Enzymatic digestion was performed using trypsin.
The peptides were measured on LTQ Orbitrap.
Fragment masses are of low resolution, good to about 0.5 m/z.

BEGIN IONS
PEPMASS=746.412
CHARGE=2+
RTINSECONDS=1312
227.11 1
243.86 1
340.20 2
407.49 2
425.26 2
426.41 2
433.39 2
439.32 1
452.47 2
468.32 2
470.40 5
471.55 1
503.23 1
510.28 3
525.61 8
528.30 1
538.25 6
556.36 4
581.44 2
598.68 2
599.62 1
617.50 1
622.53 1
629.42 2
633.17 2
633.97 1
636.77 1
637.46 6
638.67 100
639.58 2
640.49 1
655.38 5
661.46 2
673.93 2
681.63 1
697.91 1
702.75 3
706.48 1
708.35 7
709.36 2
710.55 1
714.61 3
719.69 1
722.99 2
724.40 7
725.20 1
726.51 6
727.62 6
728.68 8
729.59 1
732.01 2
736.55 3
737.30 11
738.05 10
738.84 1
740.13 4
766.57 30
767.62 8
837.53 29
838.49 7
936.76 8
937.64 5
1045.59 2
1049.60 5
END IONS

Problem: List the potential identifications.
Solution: {"SEPELVAPAKPTPR": "99%"}

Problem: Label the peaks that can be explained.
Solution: 470.40 = y4 | 471.55 = y4 13C | 525.61 = y10^2 | 538.25 = b5-H2O | 556.36 = b5 | 637.46 = b6-H2O | 638.67 = y12^2 | 655.38 = b6 | 708.35 = b7-H2O | 709.36 = b7-H2O 13C | 726.51 = b7 | 737.30 = parent-H2O^2 | 766.57 = y7 | 767.62 = y7 13C | 837.53 = y8 | 838.49 = y8 13C | 936.76 = y9 | 937.64 = y9 13C | 1049.60 = y10

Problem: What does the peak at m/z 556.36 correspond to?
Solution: The peak at m/z 556.36 is the ion b5, which here means the first 5 residues (SEPEL), charge 1+.

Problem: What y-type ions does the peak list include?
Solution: y4, y7, y8, y9, y10 and y12.